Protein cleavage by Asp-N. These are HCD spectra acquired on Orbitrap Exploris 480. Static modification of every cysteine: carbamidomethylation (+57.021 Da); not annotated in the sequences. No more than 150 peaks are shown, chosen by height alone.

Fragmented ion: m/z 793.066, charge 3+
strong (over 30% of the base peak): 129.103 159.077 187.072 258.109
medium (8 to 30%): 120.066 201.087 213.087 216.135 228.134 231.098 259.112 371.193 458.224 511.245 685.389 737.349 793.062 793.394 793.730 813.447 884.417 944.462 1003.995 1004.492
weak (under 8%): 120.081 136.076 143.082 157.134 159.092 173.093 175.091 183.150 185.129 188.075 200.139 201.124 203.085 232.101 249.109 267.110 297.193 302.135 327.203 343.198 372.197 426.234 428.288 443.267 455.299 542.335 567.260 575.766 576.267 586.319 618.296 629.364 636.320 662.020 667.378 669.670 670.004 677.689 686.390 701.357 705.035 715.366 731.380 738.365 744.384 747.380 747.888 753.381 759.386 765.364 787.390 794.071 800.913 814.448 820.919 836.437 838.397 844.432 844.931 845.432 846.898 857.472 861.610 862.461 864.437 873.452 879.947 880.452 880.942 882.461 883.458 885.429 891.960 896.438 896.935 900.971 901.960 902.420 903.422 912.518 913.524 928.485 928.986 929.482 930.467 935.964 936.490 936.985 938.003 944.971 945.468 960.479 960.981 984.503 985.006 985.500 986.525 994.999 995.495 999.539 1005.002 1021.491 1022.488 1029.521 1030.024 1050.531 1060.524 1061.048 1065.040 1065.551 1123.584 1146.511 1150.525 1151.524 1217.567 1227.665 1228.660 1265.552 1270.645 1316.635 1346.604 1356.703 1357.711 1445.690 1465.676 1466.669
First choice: DAAISKVQVSLDEHFSKMAAET (strong)
Mods: none | Formula: C102H165N27O36S | Precursor neutral mass: 2376.176 Da | Order taken from the database: D1-A2, M18-A19
Fragment annotation: y1 at 120.066 | imm. F at 120.081 | internal-AA at 143.082 | internal-AI-CO at 157.134 | a2 at 159.077 | internal-AE-CO at 173.093 | internal-MA-CO at 175.091 | internal-AI at 185.129 | b2 at 187.072 | b2 M+1 at 188.075 | internal-VQ-CO at 200.139 | internal-AE at 201.087 | internal-IS at 201.124 | internal-MA at 203.085 | internal-SK at 216.135 | internal-VQ at 228.134 | y2-H2O at 231.098 | y2-H2O M+1 at 232.101 | y2 at 249.109 | b3 at 258.109 | b3 M+1 at 259.112 | internal-EH at 267.110 | y3-H2O at 302.135 | internal-VQV at 327.203 | b7^2 at 343.198 | b4 at 371.193 | b4 M+1 at 372.197 | internal-ISKV at 428.288 | internal-KVQV at 455.299 | b5 at 458.224 | y9^2 at 511.245 | y10^2 at 575.766 | y10^2 M+1 at 576.267 | b6 at 586.319 | b7-H2O at 667.378 | b7 at 685.389 | b7 M+1 at 686.390 | y7 at 737.349 | b14^2 at 747.380 | b14^2 M+1 at 747.888 | p-NH3^3 at 787.390 | p^3 at 793.062 | p^3 M+1 at 793.394 | p^3 M+2 at 793.730 | p^3 M+3 at 794.071 | b8 at 813.447 | b8 M+1 at 814.448 | b15^2 at 820.919 | y15-NH3^2 at 838.397 | y15^2 at 846.898 | b16^2 at 864.437 | y8 at 884.417 | y16^2 at 896.438 | y16^2 M+1 at 896.935 | b9 at 912.518 | b9 M+1 at 913.524 | b17^2 at 928.485 | b17^2 M+1 at 928.986 | b17^2 M+2 at 929.482 | y17^2 at 960.479 | y17^2 M+1 at 960.981 | y18-H2O^2 at 994.999 | y18-H2O^2 M+1 at 995.495 | b10 at 999.539 | y18^2 at 1003.995 | y18^2 M+1 at 1004.492 | y18^2 M+2 at 1005.002 | y9 at 1021.491 | y9 M+1 at 1022.488 | b19^2 at 1029.521 | b19^2 M+1 at 1030.024 | b20^2 at 1065.040 | b20^2 M+1 at 1065.551 | y10 at 1150.525 | y10 M+1 at 1151.524 | b12 at 1227.665 | b12 M+1 at 1228.660 | y11 at 1265.552 | b13 at 1356.703 | b13 M+1 at 1357.711 | y13 at 1465.676 | y13 M+1 at 1466.669